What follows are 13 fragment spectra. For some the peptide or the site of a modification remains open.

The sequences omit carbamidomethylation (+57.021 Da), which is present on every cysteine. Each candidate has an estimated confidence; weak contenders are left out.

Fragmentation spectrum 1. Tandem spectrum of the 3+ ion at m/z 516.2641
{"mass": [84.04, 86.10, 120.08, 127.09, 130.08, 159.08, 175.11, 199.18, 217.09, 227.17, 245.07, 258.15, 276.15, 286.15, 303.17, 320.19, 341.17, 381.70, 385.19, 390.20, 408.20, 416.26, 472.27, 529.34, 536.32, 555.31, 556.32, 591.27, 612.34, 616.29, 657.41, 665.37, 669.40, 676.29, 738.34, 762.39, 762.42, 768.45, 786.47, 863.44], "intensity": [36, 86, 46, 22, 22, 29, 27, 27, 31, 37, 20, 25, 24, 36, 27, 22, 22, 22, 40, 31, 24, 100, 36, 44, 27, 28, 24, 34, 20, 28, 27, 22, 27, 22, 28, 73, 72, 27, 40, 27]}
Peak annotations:
- 86.10: L/I immonium
- 159.08: a2
- 381.70: y6 2+
- 762.39: y6
- 863.44: y7
Likeliest peptide: DAPWTLTPEFLEK (60%) or another sequence or form (40%)

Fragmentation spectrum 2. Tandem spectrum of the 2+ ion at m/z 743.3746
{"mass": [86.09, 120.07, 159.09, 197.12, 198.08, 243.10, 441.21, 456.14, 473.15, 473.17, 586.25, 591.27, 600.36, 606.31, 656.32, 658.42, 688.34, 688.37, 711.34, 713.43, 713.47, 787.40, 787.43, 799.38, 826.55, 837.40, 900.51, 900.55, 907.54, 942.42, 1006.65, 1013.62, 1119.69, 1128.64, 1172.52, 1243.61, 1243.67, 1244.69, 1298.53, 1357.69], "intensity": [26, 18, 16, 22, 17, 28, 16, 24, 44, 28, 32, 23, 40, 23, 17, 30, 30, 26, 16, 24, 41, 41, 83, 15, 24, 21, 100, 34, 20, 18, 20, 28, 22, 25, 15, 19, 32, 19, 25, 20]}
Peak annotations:
- 86.09: L/I immonium
- 243.10: b3
- 441.21: b9-NH3 2+
- 586.25: b6
- 591.27: b12-NH3 2+
- 656.32: b13 2+
- 787.43: y7
- 900.51: y8
- 1128.64: y10
- 1243.67: y11
- 1357.69: y12
Likeliest peptide: GANDLDIKAEGNIR (85%) or another sequence or form (15%)
Mods: none | Formula: C61H104N20O23 | Mass error: -15.9 ppm | Matched intensity: 36% | Protein's organism: Homo sapiens

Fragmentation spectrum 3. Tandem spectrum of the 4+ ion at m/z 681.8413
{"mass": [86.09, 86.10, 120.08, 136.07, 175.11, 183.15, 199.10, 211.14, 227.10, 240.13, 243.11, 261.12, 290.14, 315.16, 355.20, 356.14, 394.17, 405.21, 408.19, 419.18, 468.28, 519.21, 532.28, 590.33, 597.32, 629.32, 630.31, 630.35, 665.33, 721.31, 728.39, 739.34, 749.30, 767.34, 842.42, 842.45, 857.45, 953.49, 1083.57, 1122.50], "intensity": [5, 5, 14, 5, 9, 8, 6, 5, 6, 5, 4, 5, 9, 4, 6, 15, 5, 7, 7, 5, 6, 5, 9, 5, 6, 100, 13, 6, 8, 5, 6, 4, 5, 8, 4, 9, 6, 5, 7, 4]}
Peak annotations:
- 86.10: L/I immonium
- 120.08: F immonium
- 136.07: Y immonium
- 175.11: y1
- 183.15: internal-PI-CO
- 211.14: internal-PI
- 240.13: b2-H2O
- 243.11: internal-QN
- 290.14: y2
- 315.16: y5 2+
- 355.20: b3
- 356.14: internal-PEE
- 408.19: internal-PYF
- 419.18: y3
- 629.32: y5
- 665.33: b5
- 728.39: y6
- 739.34: b12-NH3 2+
- 842.42: y7
- 857.45: b7-H2O
- 1083.57: y9
Likeliest peptide: EKPYFPIPEEYTFIQNVPLEDR (90%)
Mods: none | Formula: C128H186N28O38 | Mass error: -4.5 ppm | Matched intensity: 67% | Protein's organism: Homo sapiens

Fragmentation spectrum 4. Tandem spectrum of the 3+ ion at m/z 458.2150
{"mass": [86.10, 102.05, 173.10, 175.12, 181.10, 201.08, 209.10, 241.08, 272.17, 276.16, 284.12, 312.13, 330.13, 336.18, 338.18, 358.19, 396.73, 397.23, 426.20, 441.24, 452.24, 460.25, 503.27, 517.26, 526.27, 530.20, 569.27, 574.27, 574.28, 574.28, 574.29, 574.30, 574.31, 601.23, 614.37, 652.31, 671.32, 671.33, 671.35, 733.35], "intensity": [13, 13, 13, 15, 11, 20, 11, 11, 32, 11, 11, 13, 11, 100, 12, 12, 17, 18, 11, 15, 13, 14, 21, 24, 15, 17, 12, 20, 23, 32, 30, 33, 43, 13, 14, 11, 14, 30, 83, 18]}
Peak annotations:
- 102.05: E immonium
- 173.10: a2
- 175.12: y1
- 201.08: b2
- 312.13: b3-H2O
- 330.13: b3
- 336.18: y7 2+
- 460.25: y4
- 517.26: y5
- 530.20: b5
- 574.30: y6
- 601.23: b6
- 671.35: y7
Likeliest peptide: AEEEAATPGGGVER (99%)
Mods: none | Formula: C55H89N17O24 | Mass error: -2.5 ppm | Matched intensity: 43% | Protein's organism: Homo sapiens

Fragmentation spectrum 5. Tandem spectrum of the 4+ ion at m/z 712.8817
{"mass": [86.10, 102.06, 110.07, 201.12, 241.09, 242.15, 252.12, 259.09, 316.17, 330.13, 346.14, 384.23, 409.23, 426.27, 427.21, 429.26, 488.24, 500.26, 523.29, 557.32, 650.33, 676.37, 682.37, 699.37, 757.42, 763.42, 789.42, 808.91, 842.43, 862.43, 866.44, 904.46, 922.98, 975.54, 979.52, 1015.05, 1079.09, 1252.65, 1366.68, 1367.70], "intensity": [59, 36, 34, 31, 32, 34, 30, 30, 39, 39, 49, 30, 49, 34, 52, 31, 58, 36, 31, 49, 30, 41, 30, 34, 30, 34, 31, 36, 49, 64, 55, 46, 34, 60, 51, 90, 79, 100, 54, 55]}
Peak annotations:
- 86.10: L/I immonium
- 102.06: E immonium
- 427.21: y7 2+
- 488.24: y4
- 682.37: y13 2+
- 789.42: y15 2+
- 904.46: y17 2+
Likeliest peptide: IVQVAQAMSLTEDVLAAALADHLPEDK (60%) or another sequence or form (40%)

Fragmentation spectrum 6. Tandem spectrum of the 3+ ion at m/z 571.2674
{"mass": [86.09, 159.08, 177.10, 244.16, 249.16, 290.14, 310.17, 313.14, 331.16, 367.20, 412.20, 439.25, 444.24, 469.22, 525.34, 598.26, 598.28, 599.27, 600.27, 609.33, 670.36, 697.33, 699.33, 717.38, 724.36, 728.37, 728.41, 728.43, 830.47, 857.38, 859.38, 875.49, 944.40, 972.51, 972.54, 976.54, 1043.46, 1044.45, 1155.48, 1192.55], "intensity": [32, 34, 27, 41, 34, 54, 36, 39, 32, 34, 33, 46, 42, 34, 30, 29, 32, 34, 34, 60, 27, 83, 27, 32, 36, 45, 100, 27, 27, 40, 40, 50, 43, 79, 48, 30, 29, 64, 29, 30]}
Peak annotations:
- 86.09: L/I immonium
- 331.16: b3
- 444.24: b4
- 469.22: y3
- 598.26: y4
- 697.33: y5
- 1043.46: y7
Likeliest peptide: TTQIPQWCVEYMR (99%)
Mods: only the fixed ones | Formula: C75H114N20O22S2 | Mass error: -3.2 ppm | Matched intensity: 17% | Protein's organism: Homo sapiens

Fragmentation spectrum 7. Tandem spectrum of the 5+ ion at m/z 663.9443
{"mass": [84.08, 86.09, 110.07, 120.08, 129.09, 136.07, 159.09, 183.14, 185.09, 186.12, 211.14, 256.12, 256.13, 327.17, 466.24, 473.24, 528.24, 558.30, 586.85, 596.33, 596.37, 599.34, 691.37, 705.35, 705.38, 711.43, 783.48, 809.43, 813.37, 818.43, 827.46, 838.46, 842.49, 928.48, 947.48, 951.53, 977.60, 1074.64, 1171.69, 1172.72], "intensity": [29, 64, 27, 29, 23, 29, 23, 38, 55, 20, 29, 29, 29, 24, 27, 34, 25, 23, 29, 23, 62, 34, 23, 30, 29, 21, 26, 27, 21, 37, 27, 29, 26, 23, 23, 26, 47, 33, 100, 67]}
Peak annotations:
- 86.09: L/I immonium
- 110.07: H immonium
- 185.09: b2
- 256.13: b3
- 327.17: b4
- 473.24: internal-PLFD
- 528.24: b6
- 1074.64: y10
- 1171.69: y11
Likeliest peptide: (ac)-AAAANSGSSLPLFDCPTWAGKPPPGLHLDVVK (60%) or another sequence or form (40%)

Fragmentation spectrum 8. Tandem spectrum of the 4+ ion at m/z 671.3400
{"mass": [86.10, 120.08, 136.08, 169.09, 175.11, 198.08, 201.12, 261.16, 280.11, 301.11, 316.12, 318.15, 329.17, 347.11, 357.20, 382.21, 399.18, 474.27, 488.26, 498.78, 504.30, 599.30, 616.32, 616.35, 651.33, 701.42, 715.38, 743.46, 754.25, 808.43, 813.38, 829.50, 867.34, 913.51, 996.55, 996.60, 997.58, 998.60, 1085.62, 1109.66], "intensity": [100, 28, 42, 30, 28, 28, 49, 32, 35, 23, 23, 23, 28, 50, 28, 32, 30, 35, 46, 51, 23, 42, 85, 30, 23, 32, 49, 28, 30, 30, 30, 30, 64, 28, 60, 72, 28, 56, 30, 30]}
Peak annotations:
- 86.10: L/I immonium
- 488.26: y4
- 498.78: y9 2+
- 616.32: y5
- 715.38: y6
- 996.55: y9
Likeliest peptide: DACFTSLMNTLMTSLPALVQQQGR (60%) or another sequence or form (40%)

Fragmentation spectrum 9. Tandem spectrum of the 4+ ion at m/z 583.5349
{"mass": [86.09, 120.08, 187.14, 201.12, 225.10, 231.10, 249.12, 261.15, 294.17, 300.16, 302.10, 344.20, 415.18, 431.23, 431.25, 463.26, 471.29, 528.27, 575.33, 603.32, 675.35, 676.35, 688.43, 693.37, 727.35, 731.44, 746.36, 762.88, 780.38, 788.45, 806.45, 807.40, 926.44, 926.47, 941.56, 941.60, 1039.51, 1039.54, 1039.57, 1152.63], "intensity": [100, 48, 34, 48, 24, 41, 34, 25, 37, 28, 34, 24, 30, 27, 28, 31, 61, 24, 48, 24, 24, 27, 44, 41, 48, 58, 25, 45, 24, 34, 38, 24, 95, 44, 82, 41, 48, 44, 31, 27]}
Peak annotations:
- 86.09: L/I immonium
- 249.12: b2
- 302.10: internal-DAD
- 344.20: b3-H2O
- 431.25: y3
- 463.26: b4
- 727.35: y12 2+
- 762.88: y13 2+
- 807.40: b7
- 926.44: y16-NH3 2+
- 926.47: y7
- 1039.54: y8
- 1152.63: y9
Likeliest peptide: FTLTQSEADADILFNFSHFK (90%)
Mods: none | Formula: C108H155N25O33 | Mass error: -4.9 ppm | Matched intensity: 36% | Protein's organism: Homo sapiens

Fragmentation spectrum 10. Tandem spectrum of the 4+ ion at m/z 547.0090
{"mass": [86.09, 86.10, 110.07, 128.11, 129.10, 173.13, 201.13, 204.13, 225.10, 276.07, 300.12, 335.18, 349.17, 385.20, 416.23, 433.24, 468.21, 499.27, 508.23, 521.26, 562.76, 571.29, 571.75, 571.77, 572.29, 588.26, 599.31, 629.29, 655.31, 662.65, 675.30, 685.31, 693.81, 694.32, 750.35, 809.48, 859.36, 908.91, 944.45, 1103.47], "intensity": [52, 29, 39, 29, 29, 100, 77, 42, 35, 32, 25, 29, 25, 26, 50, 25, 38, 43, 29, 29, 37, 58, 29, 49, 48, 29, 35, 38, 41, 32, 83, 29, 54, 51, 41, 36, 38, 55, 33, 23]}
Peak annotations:
- 86.09: L/I immonium
- 110.07: H immonium
- 129.10: y1-H2O
- 173.13: a2
- 201.13: b2
- 349.17: y8 3+
- 499.27: y4
- 562.76: y9-H2O 2+
- 571.77: y9 2+
- 599.31: internal-PASETL
- 629.29: y10 2+
- 685.31: y11-NH3 2+
- 693.81: y11 2+
- 750.35: y12 2+
- 908.91: y15 2+
- 944.45: y16 2+
Likeliest peptide: VTPASETLEDPCRTESQHK (99%)
Mods: only the fixed ones | Formula: C89H145N27O35S | Mass error: -2.2 ppm | Matched intensity: 45% | Protein's organism: Homo sapiens

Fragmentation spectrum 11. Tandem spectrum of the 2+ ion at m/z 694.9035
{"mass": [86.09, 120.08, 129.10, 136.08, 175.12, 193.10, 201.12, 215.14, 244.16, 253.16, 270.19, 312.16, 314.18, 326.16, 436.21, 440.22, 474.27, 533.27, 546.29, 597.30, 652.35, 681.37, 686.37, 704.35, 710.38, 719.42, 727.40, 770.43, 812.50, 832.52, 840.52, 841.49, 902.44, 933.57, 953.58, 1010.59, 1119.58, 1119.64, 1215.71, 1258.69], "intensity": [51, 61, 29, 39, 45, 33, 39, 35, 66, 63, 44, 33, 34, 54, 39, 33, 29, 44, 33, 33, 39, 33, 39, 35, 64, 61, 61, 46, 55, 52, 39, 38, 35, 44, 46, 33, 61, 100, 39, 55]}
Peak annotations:
- 86.09: L/I immonium
- 120.08: F immonium
- 175.12: y1
- 253.16: b2-NH3
- 270.19: b2
- 686.37: p-NH3 2+
- 710.38: b7-NH3
- 719.42: y7
- 727.40: b7
- 953.58: b9
- 1010.59: b10
- 1258.69: y12-NH3
Likeliest peptide: IRGETLGLIGFGR (99%)
Mods: none | Formula: C62H105N19O17 | Mass error: -0.8 ppm | Matched intensity: 34% | Protein's organism: Homo sapiens

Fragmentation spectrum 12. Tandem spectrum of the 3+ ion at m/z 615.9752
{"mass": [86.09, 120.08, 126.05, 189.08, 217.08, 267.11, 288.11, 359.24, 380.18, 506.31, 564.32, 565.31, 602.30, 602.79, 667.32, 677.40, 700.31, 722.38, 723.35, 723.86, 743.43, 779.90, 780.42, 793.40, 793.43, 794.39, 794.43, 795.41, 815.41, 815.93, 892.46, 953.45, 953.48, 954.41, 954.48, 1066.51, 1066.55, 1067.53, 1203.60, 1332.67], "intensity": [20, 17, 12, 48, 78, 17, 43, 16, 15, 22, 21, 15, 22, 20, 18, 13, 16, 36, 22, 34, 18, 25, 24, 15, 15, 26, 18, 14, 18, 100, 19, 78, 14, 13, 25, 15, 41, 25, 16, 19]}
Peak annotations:
- 86.09: L/I immonium
- 217.08: b2
- 288.11: b3
- 359.24: y3
- 506.31: y4
- 602.30: y10 2+
- 722.38: y6
- 723.35: y12 2+
- 723.86: y12 2+ iso1
- 779.90: y13 2+
- 793.43: y7
- 953.45: y8
- 1066.55: y9
- 1203.60: y10
Likeliest peptide: SEAIIEHLCASEFALR (99%)
Mods: only the fixed ones | Formula: C80H128N22O26S | Mass error: -2.9 ppm | Matched intensity: 45% | Protein's organism: Homo sapiens

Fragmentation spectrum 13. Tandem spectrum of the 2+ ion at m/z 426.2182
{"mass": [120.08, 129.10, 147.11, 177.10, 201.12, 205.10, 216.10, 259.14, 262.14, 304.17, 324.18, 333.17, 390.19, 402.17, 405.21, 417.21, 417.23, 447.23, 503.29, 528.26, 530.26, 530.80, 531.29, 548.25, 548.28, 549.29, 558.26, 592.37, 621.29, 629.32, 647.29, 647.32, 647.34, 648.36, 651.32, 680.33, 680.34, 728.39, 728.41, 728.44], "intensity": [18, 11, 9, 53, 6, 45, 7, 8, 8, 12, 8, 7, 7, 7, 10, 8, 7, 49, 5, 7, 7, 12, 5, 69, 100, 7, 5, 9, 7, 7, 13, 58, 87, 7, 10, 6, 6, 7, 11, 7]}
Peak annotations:
- 120.08: F immonium
- 129.10: y1-H2O
- 147.11: y1
- 177.10: a2
- 201.12: internal-VT
- 205.10: b2
- 216.10: internal-TGG
- 262.14: y2
- 304.17: b3
- 333.17: y3
- 390.19: y4
- 405.21: b4
- 417.21: p-H2O 2+
- 447.23: y5
- 530.26: y6-H2O
- 548.28: y6
- 629.32: y7-H2O
- 647.34: y7
Likeliest peptide: GFVTGGADK (99%)
Mods: none | Formula: C37H58N10O13 | Mass error: +3.9 ppm | Matched intensity: 62% | Protein's organism: Homo sapiens

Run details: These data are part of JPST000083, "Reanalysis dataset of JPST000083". Sample origin: Homo sapiens. The digesting enzyme was trypsin. Measured on TripleTOF 5600.